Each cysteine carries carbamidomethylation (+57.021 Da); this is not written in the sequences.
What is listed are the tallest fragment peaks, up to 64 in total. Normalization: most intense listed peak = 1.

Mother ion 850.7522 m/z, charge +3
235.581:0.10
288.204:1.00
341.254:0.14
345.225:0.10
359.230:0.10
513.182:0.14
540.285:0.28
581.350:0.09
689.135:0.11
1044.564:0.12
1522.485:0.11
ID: KLVETGGAYVCTCSQDKIHDLR
Assignment confidence: 60%
Annotated peaks: 288.204 y2, 341.254 b3, 540.285 y4

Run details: The sample was sourced from Nitrososphaera viennensis EN76. Conditions of this sample: strain: EN76; material: cells; treatment: copper limitation (TETA chelator); time: 13 days; extract: TRIzol protein extract. Proteolysis: trypsin. Acquisition was done on Q Exactive Plus. Peaks come from MaxQuant's processed lists, in which most multiply charged fragments are given as 1+.